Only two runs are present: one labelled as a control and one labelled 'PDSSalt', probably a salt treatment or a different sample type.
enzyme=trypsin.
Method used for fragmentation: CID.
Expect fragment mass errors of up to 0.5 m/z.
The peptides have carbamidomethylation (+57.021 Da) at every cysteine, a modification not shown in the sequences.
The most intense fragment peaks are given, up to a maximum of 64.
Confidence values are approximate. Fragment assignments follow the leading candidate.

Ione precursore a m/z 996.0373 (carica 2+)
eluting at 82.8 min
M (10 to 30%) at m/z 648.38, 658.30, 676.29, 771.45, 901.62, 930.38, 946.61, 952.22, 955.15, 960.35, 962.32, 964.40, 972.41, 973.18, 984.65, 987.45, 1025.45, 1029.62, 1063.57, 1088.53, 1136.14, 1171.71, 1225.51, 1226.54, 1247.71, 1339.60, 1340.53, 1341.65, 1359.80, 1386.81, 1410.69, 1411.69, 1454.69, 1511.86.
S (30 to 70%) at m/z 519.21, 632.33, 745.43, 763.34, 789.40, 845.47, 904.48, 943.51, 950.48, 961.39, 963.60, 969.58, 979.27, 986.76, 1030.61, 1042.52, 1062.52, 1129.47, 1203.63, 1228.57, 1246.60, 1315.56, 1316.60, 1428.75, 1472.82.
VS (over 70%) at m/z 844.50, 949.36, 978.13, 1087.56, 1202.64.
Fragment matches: 519.21 = y5 | 632.33 = y6 | 648.38 = a6 | 658.30 = b6-H2O | 676.29 = b6 | 745.43 = y7 | 771.45 = b7-H2O | 789.40 = b7 | 844.50 = y8 | 845.47 = y8+i | 904.48 = b8 | 943.51 = y9 | 961.39 = b9 | 962.32 = b9+i | 986.76 = prec-H2O(2+) | 1030.61 = y10 | 1087.56 = y11 | 1088.53 = y11+i | 1202.64 = y12 | 1203.63 = y12+i | 1246.60 = b12 | 1247.71 = b12+i | 1315.56 = y13 | 1316.60 = y13+i | 1359.80 = b13 | 1428.75 = y14 | 1472.82 = b14
Top candidate: SAYIQLLDGSVVLLDEGAK
Confidence: confident
Monoisotopic mass: 1990.0623 Da | Matched intensity: 50% | Measured neutral mass: 1990.060 Da | Residues whose order the peaks leave open: S1-Q5, D15-K19